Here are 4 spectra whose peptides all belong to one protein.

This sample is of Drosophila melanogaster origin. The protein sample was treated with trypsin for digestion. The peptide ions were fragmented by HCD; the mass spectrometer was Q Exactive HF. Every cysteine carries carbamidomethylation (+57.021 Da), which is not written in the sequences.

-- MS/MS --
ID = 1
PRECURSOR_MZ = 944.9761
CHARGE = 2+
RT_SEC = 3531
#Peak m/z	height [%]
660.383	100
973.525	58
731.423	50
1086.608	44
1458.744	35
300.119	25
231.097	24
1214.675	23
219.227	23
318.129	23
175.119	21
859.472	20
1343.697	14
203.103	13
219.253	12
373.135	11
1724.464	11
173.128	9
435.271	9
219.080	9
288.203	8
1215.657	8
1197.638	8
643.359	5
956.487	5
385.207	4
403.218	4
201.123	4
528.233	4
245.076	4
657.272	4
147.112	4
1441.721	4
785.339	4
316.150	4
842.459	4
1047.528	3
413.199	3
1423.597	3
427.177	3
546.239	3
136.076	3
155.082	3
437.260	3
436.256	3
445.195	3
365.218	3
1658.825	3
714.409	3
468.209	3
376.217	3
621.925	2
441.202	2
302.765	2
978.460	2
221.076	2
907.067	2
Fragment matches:
- int(SI-28), 173.128
- y1, 175.119
- int(SI), 201.123
- a2, 203.103
- b2, 231.097
- int(DE), 245.076
- y2, 288.203
- b3-18, 300.119
- int(SID), 316.150
- b3, 318.129
- int(DEQ), 373.135
- b4-18, 413.199
- y3, 435.271
- int(ESID), 445.195
- b5-18, 528.233
- b5, 546.239
- y5-17, 643.359
- b6-18, 657.272
- y5, 660.383
- y6, 731.423
- b7-18, 785.339
- y7-17, 842.459
- y7, 859.472
- y8-17, 956.487
- y8, 973.525
- y9, 1086.608
- y10-17, 1197.638
- y10, 1214.675
- y11, 1343.697
- y12-17, 1441.721
- y12, 1458.744
- y14, 1658.825
Proposed peptides:
1) TESIDEQLNQAPQFIR, 0.99

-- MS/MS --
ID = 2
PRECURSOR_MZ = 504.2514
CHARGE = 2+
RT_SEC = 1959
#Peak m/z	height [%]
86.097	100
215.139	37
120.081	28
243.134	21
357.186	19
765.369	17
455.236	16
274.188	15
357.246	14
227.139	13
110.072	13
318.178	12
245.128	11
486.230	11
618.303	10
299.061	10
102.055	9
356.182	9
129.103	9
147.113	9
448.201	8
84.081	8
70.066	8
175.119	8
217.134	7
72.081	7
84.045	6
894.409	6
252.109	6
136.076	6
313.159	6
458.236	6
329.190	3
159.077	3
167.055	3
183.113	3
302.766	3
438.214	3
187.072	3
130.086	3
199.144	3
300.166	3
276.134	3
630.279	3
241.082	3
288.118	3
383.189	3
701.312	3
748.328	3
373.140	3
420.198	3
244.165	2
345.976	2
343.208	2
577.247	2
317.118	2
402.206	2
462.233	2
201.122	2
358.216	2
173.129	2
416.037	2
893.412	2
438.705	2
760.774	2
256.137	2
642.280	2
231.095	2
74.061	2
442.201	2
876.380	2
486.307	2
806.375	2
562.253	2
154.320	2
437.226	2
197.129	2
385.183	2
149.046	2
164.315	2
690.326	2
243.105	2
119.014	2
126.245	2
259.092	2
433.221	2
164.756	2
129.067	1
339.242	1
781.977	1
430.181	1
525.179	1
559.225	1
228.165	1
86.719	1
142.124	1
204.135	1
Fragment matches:
- Imm-E-18, 84.045
- Imm-K-17, 84.081
- Imm-L/I, 86.097
- Imm-E, 102.055
- Imm-H, 110.072
- Imm-F, 120.081
- y1-18, 129.103
- y1-17, 130.086
- Imm-Y, 136.076
- y1, 147.113
- y2, 204.135
- a2, 215.139
- b2, 243.134
- int(HN), 252.109
- y3-18, 300.166
- y3, 318.178
- y6^2, 383.189
- y4-18, 437.226
- y4-17, 438.214
- y7-18^2, 438.705
- int(FYH), 448.201
- y4, 455.236
- y5, 618.303
- b5, 690.326
- y6, 765.369
- y7, 894.409
Proposed peptides:
1) IEFYHNGK, 0.99

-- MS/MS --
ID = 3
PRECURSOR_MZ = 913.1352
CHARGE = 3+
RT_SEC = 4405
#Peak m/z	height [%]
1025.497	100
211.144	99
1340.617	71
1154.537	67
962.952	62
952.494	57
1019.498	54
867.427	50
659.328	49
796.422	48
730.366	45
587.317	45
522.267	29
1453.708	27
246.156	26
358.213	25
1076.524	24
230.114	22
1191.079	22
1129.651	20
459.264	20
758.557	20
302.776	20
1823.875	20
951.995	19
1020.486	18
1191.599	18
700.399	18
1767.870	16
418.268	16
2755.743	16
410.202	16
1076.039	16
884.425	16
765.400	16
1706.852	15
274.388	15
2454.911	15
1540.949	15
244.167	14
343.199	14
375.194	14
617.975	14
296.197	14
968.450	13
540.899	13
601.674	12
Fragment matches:
- b2, 211.144
- int(TQ), 230.114
- y2, 246.156
- int(TQL), 343.199
- b3, 358.213
- y3, 375.194
- b4, 459.264
- y4, 522.267
- b5, 587.317
- y5, 659.328
- b6, 700.399
- y6, 730.366
- y7, 867.427
- y17^2, 962.952
- y18^2, 1019.498
- y9, 1025.497
- y19^2, 1076.039
- y10, 1154.537
- y11, 1340.617
- y12, 1453.708
- y16, 1823.875
Proposed peptides:
1) PIFTQLLTGPSELWEGTHAHFEAR, 0.99

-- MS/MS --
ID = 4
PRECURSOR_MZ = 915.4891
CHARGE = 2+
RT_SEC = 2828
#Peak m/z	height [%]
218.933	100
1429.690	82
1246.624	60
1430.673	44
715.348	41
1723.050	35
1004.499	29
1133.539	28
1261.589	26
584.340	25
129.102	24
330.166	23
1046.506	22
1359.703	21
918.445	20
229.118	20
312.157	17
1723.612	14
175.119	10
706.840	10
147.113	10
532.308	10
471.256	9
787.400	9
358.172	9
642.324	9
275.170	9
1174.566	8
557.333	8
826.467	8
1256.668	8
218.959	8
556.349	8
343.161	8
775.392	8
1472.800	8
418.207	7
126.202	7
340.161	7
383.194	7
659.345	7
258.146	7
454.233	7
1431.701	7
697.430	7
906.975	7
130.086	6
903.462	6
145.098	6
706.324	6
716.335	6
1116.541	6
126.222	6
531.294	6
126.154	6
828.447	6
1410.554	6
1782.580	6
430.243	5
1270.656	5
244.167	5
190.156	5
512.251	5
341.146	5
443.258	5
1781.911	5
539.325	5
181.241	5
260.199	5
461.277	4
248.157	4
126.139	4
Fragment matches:
- y1-18, 129.102
- y1-17, 130.086
- y1, 147.113
- y2-17, 258.146
- y2, 275.170
- b3-18, 340.161
- b3-17, 341.146
- int(NDL), 343.161
- b3, 358.172
- a4, 443.258
- b4-17, 454.233
- b4, 471.256
- y5, 532.308
- b5, 584.340
- b6, 697.430
- y7, 775.392
- b7, 826.467
- y8, 903.462
- precursor-17^2, 906.975
- y9, 1004.499
- y10, 1133.539
- y11, 1246.624
- y12, 1359.703
- y13, 1472.800
Proposed peptides:
1) KNDLILETQNESGLQK, 0.99

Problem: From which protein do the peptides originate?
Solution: Titin (sls, Q9I7U4).